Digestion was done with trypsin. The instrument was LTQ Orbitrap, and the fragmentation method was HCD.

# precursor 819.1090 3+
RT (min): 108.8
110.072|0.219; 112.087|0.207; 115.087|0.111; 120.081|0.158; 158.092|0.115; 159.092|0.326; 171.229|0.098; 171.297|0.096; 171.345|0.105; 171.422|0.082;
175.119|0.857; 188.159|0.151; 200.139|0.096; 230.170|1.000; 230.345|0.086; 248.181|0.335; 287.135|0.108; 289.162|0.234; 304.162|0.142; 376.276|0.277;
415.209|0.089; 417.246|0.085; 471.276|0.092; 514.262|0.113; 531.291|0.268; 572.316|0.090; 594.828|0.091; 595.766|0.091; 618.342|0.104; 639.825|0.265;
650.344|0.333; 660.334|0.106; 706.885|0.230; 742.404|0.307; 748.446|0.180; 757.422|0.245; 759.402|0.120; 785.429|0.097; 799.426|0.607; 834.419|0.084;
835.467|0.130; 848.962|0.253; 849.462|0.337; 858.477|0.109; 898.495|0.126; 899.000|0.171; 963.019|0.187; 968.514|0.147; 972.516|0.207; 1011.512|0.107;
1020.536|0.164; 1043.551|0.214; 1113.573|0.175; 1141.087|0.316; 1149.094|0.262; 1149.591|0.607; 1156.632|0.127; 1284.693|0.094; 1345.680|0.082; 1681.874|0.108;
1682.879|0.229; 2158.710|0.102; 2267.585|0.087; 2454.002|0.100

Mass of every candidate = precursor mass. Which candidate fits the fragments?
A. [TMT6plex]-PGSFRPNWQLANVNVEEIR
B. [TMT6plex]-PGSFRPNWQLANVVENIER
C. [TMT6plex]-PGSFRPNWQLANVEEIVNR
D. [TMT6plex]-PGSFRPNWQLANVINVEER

[TMT6plex]-PGSFRPNWQLANVVENIER, labeled B.

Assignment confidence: 99%
Interpreted peaks: 112.087 immonium R-NH3; 120.081 immonium F; 158.092 y1-NH3; 159.092 immonium W; 175.119 y1; 230.170 whole tag; 287.135 y2-NH3; 304.162 y2; 417.246 y3; 471.276 b3; 514.262 y4-NH3; 531.291 y4; 618.342 b4; 650.344 b9++; 660.334 y5; 706.885 b10++; 742.404 b11++; 757.422 b5-NH3; 759.402 y6; 799.426 b12++; 848.962 b13++; 849.462 b13++ iso1; 858.477 y7; 898.495 b14++; 899.000 b14++ iso1; 963.019 b15++; 968.514 b7-NH3; 972.516 y8; 1043.551 y9; 1156.632 y10; 1284.693 y11; 1681.874 y14